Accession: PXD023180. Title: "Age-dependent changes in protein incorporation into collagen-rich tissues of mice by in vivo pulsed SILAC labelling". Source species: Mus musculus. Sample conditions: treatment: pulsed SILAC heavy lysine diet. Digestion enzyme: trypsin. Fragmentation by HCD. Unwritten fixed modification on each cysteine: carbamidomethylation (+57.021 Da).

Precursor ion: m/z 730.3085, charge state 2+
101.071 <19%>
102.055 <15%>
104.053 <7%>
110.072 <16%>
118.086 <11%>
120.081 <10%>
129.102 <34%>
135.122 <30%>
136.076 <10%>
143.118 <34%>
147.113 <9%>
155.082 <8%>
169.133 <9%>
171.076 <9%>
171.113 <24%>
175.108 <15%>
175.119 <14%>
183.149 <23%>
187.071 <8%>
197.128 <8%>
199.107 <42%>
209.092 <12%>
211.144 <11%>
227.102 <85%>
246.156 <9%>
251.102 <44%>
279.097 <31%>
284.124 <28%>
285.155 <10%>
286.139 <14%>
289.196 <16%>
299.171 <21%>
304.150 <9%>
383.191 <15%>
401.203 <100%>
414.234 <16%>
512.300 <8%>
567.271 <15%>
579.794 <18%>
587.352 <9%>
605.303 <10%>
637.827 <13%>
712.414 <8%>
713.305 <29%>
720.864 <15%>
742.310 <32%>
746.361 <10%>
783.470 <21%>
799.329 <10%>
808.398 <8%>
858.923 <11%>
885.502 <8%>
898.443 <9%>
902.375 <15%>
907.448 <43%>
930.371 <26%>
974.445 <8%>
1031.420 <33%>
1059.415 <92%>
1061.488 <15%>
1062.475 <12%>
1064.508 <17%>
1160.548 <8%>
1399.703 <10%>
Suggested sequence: SRDNGPDGMEPEGV
Match confidence: 0.98
Calculated mass: 1458.6045 Da; Mass error: -1.4 ppm; Source protein: Eukaryotic initiation factor 4A-I (Eif4a1, P60843); Protein positions: 9-22; Species: Mus musculus; Observed mass: 1458.602 Da; Peptide ends: one end was not made by the enzyme; Residues whose order the peaks leave open: S1-D7
Annotated peaks: {"102.06": "immonium E", "104.05": "immonium M", "118.09": "y1", "175.11": "y2", "284.12": "int PEG", "286.14": "y3-H2O", "304.15": "y3", "383.19": "y4-H2O", "401.20": "y4", "742.31": "b7", "799.33": "b8", "902.38": "a9", "930.37": "b9", "1031.42": "a10", "1059.42": "b10"}